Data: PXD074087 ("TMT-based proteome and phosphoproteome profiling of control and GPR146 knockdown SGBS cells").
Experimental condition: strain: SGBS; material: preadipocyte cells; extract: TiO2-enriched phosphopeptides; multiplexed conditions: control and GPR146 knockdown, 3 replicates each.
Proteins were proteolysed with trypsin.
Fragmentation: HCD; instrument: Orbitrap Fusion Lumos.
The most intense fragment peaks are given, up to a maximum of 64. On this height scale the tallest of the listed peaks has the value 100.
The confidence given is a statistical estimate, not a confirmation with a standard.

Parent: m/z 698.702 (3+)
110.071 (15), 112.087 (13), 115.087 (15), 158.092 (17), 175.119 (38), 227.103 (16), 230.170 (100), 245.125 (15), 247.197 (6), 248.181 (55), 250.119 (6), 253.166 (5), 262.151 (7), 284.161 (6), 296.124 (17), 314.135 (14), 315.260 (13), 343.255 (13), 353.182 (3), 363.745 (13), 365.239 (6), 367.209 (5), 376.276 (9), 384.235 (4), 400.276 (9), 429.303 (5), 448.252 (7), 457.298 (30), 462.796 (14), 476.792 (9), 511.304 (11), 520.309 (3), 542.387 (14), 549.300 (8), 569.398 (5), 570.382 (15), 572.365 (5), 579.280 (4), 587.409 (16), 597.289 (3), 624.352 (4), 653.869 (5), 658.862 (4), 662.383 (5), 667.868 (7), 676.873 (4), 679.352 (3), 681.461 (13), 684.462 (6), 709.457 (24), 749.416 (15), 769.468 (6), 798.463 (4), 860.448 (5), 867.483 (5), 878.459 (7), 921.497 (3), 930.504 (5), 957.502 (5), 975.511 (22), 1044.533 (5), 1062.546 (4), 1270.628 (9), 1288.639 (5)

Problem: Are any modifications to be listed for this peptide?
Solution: Yes. On the peptide: a TMT 6/10/11-plex tag on the N-terminus and phosphorylation on S8.

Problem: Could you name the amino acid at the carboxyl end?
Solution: Residue: arginine (R).

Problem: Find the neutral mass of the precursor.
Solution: The calculation (m/z − 1.00728) × 3 returns 2093.084 Da.

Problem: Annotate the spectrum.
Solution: 112.087 R-NH3 immonium, 158.092 y1-NH3, 175.119 y1, 227.103 internal PE, 230.170 cleaved tag, 245.125 y2-NH3, 262.151 y2, 296.124 internal PES-H2O, 314.135 internal PES, 315.260 a1, 343.255 b1, 363.745 b5++, 384.235 internal GGLR, 400.276 b2, 429.303 a3, 448.252 y4, 457.298 b3, 476.792 b7++, 511.304 b8-H3PO4++, 542.387 a4, 549.300 y5, 570.382 b4, 624.352 b10-H3PO4++, 662.383 y6, 667.868 b11-H3PO4++, 709.457 b5-NH3, 749.416 y7, 860.448 y8-H2O, 878.459 y8, 957.502 y9-H2O, 975.511 y9, 1044.533 y10-H3PO4, 1270.628 y12-H3PO4

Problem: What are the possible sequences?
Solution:
#1 (tmt)-LGGLRPES(ph)PESLTSVSR | 0.99

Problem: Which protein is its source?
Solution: Coiled-coil domain-containing protein 86 (CCDC86, Q9H6F5), residues 11 to 27.

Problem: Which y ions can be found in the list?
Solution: y1, y2, y4, y5, y6, y7, y8 and y9.

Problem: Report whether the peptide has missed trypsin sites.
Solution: It has none.

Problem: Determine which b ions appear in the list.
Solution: b1, b2, b3, b4, b5 and b7.